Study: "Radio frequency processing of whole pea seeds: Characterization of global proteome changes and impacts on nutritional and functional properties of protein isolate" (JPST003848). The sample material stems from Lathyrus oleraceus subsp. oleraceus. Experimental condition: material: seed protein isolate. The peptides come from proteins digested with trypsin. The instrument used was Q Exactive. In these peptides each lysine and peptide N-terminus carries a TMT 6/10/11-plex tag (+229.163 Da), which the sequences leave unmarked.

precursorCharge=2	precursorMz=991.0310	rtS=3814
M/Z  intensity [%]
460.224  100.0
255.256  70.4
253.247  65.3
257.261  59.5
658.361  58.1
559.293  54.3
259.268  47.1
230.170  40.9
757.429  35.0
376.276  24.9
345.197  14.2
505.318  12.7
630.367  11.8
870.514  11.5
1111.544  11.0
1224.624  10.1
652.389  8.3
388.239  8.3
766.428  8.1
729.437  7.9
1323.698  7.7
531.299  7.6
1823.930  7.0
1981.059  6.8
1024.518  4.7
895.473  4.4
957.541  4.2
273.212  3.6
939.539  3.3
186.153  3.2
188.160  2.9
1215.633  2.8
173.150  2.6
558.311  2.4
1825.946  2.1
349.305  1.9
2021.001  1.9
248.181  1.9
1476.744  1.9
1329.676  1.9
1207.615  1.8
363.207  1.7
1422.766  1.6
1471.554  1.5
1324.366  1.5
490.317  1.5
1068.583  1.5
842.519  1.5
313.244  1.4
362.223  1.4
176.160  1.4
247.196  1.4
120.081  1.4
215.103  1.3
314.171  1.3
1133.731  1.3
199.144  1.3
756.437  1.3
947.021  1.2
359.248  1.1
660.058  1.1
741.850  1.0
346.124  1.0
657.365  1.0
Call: DDVVVLSEENFEK (high, 99%)
Calculated mass: 1980.0457 Da
Mass error: +0.9 ppm
Backbone bonds with an ion: 12 of 12
Protein: protein disulfide-isomerase (KIW84_064444, A0A9D4WBQ9)
Residues: 27-39
Organism: Pisum sativum
Interpreted peaks: 460.224 b2, 658.361 b4, 559.293 b3, 230.170 intact tag, 757.429 b5, 376.276 y1, 345.197 b1, 505.318 y2, 630.367 a4, 870.514 b6, 1111.544 y7, 1224.624 y8, 652.389 y3, 766.428 y4, 729.437 a5, 1323.698 y9, 531.299 a3, 1981.059 precursor, 1024.518 y6, 895.473 y5, 957.541 b7, 939.539 b7-H2O, 1215.633 b9, 1476.744 b11, 1329.676 b10, 1207.615 y8-NH3, 1422.766 y10, 1068.583 b8-H2O, 842.519 a6, 120.081 immonium F, 215.103 int. DV, 314.171 int. DVV, 199.144 int. VV, 359.248 y1-NH3, 346.124 int. SEE